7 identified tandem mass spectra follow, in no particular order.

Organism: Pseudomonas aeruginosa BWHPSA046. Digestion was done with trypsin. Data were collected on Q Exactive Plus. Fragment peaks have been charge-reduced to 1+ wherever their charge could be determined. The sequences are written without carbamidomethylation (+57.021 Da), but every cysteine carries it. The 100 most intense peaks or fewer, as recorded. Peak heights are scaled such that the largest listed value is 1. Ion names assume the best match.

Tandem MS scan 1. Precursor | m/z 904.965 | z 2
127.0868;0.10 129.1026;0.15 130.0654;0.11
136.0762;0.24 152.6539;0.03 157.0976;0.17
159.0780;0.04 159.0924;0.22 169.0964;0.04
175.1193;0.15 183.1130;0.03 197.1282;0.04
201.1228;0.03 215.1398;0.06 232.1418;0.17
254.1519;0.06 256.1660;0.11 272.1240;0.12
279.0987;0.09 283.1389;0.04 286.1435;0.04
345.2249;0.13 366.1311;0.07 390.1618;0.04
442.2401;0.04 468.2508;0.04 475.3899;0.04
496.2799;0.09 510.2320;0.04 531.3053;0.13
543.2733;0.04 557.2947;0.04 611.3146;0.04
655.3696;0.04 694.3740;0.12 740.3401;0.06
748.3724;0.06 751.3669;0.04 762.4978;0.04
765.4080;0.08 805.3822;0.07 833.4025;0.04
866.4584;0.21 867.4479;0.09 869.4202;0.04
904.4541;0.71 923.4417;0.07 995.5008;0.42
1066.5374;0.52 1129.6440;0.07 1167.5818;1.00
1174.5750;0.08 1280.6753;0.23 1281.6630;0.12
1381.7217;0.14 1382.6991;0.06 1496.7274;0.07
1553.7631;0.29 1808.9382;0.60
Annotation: a2 at 129.1026, imm. Y at 136.0762, b2 at 157.0976, imm. W at 159.0924, y1 at 175.1193, internal-TL-H2O at 197.1282, internal-TL at 215.1398, y2 at 232.1418, b3 at 256.1660, internal-VGD at 272.1240, y3 at 345.2249, y4 at 531.3053, y5 at 694.3740, y6-NH3 at 748.3724, y6 at 765.4080, y7 at 866.4584, y16-H2O^2 at 867.4479, y8 at 995.5008, y9 at 1066.5374, y10 at 1167.5818, y11 at 1280.6753, y12 at 1381.7217, y13 at 1496.7274, y14 at 1553.7631
Sequences that fit:
1. GVVGDTLTAETAYWIGR - 99%
PTMs: none
Formula: C81H125N21O26
Monoisotopic mass: 1807.9105 Da
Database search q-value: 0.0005

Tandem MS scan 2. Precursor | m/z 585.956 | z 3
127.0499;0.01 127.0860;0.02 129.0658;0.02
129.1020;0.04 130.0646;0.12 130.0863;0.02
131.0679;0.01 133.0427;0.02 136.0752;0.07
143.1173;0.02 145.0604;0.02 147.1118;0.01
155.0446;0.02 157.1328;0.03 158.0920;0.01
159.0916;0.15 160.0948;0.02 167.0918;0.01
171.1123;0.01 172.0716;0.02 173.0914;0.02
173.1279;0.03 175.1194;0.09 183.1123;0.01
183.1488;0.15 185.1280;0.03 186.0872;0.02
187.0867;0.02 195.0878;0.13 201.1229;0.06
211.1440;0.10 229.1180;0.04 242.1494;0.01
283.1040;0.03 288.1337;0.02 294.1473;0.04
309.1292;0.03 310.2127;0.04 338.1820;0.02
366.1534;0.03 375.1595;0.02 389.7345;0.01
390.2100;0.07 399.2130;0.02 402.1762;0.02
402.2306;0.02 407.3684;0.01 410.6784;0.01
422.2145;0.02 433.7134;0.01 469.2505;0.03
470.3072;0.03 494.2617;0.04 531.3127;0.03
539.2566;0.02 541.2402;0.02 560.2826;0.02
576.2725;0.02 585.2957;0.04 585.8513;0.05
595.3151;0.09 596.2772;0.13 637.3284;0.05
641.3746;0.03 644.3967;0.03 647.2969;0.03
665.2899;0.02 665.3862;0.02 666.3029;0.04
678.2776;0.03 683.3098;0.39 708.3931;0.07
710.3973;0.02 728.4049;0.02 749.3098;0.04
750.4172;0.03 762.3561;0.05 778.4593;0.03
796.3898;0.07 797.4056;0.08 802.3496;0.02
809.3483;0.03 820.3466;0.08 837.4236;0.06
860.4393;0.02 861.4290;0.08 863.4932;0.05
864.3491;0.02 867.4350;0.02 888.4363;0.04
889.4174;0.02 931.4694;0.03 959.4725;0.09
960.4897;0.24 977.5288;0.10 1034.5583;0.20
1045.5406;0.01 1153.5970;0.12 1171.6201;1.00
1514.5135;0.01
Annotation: y1-H2O at 129.1020, y1-NH3 at 130.0863, y1 at 147.1118, y2 at 294.1473, b7-H2O^2 at 366.1534, b7^2 at 375.1595, b8^2 at 410.6784, y4 at 494.2617, y5-CH4SO at 531.3127, y5 at 595.3151, y6-CH4SO at 644.3967, b13-H2O^2 at 666.3029, b6 at 678.2776, y6 at 708.3931, b7 at 749.3098, y15-NH3^2 at 796.3898, b8 at 820.3466
Sequences that fit:
1. M[+15.9949]KDEGTAAVEITSIM[+15.9949]K - 90%
PTMs: oxidation on M1 and oxidation on M15
Formula: C72H126N18O28S2
Monoisotopic mass: 1754.8430 Da
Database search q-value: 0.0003

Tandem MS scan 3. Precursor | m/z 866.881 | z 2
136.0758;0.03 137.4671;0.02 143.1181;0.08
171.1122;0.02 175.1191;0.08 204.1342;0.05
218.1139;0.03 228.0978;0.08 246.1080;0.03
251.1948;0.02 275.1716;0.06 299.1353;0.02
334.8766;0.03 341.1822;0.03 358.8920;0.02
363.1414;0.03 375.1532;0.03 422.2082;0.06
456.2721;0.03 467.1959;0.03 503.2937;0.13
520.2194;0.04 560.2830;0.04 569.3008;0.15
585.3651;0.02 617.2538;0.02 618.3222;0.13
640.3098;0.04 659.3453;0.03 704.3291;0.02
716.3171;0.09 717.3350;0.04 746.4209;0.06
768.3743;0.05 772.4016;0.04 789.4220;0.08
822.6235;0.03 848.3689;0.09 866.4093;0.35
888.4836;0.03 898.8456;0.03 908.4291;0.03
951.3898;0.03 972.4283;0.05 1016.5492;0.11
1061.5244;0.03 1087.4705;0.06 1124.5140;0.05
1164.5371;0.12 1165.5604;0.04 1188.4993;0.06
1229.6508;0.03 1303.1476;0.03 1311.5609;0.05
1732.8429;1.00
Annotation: a2 at 143.1181, b2 at 171.1122, y2 at 204.1342, y3 at 275.1716, b4-H2O at 341.1822, y4 at 422.2082, y6 at 640.3098, y7 at 768.3743, y9-CH4SO at 908.4291, y9 at 972.4283, y10 at 1087.4705, y11 at 1188.4993, b13 at 1311.5609
Sequences that fit:
1. GITSGETDGM[+15.9949]QAFM[+15.9949]AGK - 99%
PTMs: oxidation on M10 and oxidation on M14
Formula: C70H113N19O28S2
Monoisotopic mass: 1731.7444 Da
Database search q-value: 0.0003

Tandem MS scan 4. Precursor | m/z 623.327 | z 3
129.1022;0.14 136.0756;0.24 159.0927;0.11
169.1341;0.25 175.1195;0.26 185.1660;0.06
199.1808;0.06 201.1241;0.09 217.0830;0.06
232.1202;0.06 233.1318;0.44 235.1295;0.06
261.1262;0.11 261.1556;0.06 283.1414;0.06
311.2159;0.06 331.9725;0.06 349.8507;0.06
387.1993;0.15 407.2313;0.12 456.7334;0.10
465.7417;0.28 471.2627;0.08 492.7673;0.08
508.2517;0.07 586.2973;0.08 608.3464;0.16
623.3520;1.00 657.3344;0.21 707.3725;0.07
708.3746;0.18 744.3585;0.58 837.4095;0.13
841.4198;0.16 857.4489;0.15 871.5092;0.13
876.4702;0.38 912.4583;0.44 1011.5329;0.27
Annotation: imm. Y at 136.0756, y1 at 175.1195, internal-IS at 201.1241, y3 at 387.1993, b9^2 at 456.7334, b5 at 508.2517, y5 at 586.2973, y6 at 657.3344, y14-H2O^2 at 707.3725, y7 at 744.3585, b8 at 841.4198, y8 at 857.4489, b9 at 912.4583, b10 at 1011.5329
Sequences that fit:
1. ELHGAYGLAVISAAQPDR - 99%
PTMs: none
Formula: C82H130N24O26
Monoisotopic mass: 1866.9588 Da
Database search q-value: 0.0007

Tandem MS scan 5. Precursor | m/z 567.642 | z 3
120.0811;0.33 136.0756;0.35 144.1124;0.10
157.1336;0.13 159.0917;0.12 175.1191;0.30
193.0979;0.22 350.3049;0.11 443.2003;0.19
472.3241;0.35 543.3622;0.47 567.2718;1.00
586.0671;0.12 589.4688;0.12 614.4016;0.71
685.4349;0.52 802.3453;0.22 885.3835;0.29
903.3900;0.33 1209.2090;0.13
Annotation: y1 at 175.1191, b8-H2O^2 at 443.2003, y4 at 472.3241, y5 at 543.3622, y6 at 614.4016, y7 at 685.4349, b7 at 802.3453, b8-H2O at 885.3835, b8 at 903.3900
Sequences that fit:
1. RLGCDAETLAAALLAR - 90%
PTMs: only the fixed ones
Formula: C71H125N23O23S
Monoisotopic mass: 1699.9039 Da
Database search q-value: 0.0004

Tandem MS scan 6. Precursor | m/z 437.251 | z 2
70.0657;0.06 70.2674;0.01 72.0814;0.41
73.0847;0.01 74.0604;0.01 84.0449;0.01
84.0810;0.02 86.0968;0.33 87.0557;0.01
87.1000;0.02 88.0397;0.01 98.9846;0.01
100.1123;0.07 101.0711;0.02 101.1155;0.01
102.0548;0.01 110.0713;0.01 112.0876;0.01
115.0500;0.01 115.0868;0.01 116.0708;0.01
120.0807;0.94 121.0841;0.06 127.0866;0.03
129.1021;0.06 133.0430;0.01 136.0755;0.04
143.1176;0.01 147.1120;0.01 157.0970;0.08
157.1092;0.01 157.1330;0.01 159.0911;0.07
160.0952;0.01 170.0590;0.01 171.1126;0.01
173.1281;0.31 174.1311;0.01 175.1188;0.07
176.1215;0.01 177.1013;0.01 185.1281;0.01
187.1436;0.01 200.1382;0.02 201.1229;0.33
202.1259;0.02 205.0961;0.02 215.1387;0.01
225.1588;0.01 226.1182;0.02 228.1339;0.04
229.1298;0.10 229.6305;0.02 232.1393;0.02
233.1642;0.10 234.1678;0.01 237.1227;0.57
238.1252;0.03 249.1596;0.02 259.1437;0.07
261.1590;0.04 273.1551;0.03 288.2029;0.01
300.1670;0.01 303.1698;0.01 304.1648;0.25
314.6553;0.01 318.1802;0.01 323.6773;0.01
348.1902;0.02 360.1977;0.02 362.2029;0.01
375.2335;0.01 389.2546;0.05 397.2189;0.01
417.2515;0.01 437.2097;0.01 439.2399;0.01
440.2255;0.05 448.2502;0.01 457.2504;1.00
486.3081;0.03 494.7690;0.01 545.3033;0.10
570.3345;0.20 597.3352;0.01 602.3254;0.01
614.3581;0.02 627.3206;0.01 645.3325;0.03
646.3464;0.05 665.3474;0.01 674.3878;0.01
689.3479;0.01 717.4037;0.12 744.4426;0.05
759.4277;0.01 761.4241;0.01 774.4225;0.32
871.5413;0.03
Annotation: imm. P at 70.0657, imm. V at 72.0814, imm. V M+1 at 73.0847, imm. Q-NH3 at 84.0449, imm. L/I at 86.0968, imm. L/I M+1 at 87.1000, imm. Q at 101.0711, imm. R-NH3 at 112.0876, imm. F at 120.0807, imm. F M+1 at 121.0841, a2 at 129.1021, b2 at 157.0970, y1-H2O at 157.1092, y1 at 175.1188, y1 M+1 at 176.1215, internal-GF-CO at 177.1013, internal-GF at 205.0961, internal-PQ at 226.1182, y4^2 at 229.1298, y4^2 M+1 at 229.6305, y2 at 232.1393, internal-FL-CO at 233.1642, internal-FL-CO M+1 at 234.1678, internal-FL at 261.1590, b3 at 304.1648, internal-GFL at 318.1802, y3 at 360.1977, a4 at 389.2546, b4 at 417.2515, y4-H2O at 439.2399, y4-NH3 at 440.2255, y4 at 457.2504, y5 at 570.3345, y6 at 717.4037, y7 at 774.4225
Sequences that fit:
1. VGFLPQGR - 99%
PTMs: none
Formula: C40H64N12O10
Monoisotopic mass: 872.4868 Da
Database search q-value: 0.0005

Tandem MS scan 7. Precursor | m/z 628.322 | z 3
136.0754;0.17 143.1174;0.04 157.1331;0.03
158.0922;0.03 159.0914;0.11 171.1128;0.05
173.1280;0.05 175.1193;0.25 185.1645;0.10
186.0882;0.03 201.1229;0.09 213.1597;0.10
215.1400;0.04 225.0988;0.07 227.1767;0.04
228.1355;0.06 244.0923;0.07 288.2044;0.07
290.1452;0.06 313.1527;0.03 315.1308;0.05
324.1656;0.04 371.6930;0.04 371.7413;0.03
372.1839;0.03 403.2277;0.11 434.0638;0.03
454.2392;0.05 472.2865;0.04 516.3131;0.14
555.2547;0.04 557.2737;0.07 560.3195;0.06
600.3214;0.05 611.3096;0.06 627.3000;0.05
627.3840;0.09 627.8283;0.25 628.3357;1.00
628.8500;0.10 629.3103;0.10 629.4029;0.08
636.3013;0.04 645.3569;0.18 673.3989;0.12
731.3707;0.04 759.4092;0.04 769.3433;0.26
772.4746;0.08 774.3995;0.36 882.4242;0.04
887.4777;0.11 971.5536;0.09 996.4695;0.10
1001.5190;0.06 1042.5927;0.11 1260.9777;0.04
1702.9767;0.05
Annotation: y1-NH3 at 158.0922, y1 at 175.1193, b2 at 225.0988, internal-LI at 227.1767, internal-LN at 228.1355, y2 at 290.1452, b3 at 324.1656, y3 at 403.2277, y4 at 516.3131, b6 at 555.2547, b7-H2O at 636.3013, y5 at 645.3569, b8 at 769.3433, y6 at 774.3995, b9 at 882.4242, y7 at 887.4777, b10 at 996.4695, y8 at 1001.5190
Sequences that fit:
1. SHVSGSVDLNLEELIDR - 99%
PTMs: none
Formula: C79H131N23O30
Monoisotopic mass: 1881.9432 Da
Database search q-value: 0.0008